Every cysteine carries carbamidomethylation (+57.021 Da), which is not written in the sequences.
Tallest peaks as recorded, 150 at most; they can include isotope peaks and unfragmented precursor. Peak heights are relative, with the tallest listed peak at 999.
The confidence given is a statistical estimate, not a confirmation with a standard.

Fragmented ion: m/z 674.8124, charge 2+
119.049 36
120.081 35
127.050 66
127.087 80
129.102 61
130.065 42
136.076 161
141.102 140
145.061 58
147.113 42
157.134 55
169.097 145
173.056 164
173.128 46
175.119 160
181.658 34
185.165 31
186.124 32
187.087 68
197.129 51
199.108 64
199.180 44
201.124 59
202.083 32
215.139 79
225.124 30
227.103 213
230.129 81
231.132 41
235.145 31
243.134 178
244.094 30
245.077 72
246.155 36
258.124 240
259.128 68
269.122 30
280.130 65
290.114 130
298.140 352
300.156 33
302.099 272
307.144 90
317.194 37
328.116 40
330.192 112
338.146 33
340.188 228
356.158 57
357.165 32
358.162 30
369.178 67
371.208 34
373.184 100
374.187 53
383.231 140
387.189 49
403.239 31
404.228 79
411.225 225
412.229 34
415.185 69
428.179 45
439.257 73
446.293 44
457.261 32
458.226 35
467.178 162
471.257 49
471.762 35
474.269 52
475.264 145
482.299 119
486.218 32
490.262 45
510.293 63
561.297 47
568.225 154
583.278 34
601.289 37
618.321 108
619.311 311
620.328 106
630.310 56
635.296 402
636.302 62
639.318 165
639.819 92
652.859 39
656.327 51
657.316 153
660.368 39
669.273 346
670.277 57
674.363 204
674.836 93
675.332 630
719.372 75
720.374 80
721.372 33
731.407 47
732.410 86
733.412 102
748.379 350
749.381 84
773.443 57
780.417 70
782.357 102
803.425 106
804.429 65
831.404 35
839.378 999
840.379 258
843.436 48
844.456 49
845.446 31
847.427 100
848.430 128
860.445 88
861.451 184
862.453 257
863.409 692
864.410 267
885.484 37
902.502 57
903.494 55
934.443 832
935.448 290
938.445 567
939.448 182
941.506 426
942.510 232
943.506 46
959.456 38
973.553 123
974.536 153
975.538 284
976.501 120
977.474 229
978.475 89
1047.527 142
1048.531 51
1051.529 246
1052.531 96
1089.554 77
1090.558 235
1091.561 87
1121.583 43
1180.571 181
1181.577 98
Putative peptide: GDELADLCASAAR [high]
Modified residues: only the fixed ones | Elemental formula: C53H89N17O22S | Monoisotopic mass: 1347.6089 Da | Mass error: +1.0 ppm | Bonds covered: 11 of 12 | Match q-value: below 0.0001
Fragment ions:
m/z 175.119: y1
m/z 246.155: y2
m/z 317.194: y3
m/z 404.228: y4
m/z 475.264: y5
m/z 635.296: y6
m/z 748.379: y7
m/z 863.409: y8
m/z 934.443: y9
m/z 1047.527: y10
m/z 173.056: b2
m/z 302.099: b3
m/z 415.185: b4
m/z 486.218: b5
m/z 145.061: a2
m/z 387.189: a4
m/z 458.226: a5
m/z 300.156: internal-LAD
m/z 358.162: internal-DEL
m/z 636.302: y6 M+1
m/z 749.381: y7 M+1
m/z 864.410: y8 M+1
m/z 935.448: y9 M+1
m/z 1048.531: y10 M+1
Another precursor seems to contribute: APELVGITTCCK, charge 2, m/z 674.83; its peaks: y1 147.113, b2 169.097, b3 298.140, y2 307.144, b4 411.225, y3 467.178, b5 510.293, y4 568.225, y5 669.273, y6 782.357, y7 839.378, y8 938.445, y9 1051.529, y10 1180.571

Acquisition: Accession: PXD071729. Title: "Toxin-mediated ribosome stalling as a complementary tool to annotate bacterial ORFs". Sample from Mycobacterium tuberculosis H37Rv. Enzyme used for proteolysis: trypsin. Instrument for these spectra: Orbitrap Eclipse.